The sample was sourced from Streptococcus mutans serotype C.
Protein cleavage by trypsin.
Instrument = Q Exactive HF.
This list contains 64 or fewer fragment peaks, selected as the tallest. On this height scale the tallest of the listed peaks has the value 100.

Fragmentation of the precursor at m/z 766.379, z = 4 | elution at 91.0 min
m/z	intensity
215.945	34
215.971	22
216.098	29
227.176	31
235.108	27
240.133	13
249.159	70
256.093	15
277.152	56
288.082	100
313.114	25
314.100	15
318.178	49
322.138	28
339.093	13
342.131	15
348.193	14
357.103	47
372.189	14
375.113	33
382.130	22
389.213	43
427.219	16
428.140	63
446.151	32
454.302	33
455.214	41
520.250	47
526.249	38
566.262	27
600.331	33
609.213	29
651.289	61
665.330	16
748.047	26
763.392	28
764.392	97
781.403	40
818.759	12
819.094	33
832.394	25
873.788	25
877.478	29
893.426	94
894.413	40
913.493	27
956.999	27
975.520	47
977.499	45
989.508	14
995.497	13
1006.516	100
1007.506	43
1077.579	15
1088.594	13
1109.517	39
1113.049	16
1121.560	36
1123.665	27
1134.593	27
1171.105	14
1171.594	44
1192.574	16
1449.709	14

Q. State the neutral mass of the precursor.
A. 3061.487 Da, calculated as (m/z − 1.00728) × 4.

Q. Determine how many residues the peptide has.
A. 28 residues in total.

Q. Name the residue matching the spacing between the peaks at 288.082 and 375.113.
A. The residue mass of serine (S) is 87.032, which matches the gap of 87.031.

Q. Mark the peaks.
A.
318.178	y3 +NGK
389.213	y4 +A
520.250	y5 +M
651.289	y6 +M
764.392	y7 +I
893.426	y8 +E
1006.516	y9 +L
1134.593	y10 +K
1449.709	y13 +DAE
956.999	y17^2
1121.560	y20^2 +TNN
748.047	y20^3
1171.105	y21^2 +V
818.759	y22^3 +L
288.082	b3 +DGD
375.113	b4 +S
446.151	b5 +A
609.213	b6 +Y
372.189	y4-17
1113.049	y20-17^2
357.103	b4-18
428.140	b5-18
216.098	internal TN
235.108	internal AY
249.159	internal YL-28
277.152	internal YL
322.138	internal SAY
348.193	internal AYL
819.094	y22^3 iso1

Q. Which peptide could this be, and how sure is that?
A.
1) DGDSAYLVTNNHVVKDAEKLEIMMANGK | 0.99

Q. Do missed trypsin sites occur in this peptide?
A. Number missed: 2, directly after K15 and K19.

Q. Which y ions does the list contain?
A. y3, y4, y5, y6, y7, y8, y9, y10, y13, y17, y20, y21 and y22.

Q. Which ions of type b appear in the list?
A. b3, b4, b5 and b6.

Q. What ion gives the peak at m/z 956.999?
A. m/z 956.999 is identified as y17^2, representing the last 17 residues (HVVKDAEKLEIMMANGK), charge 2+.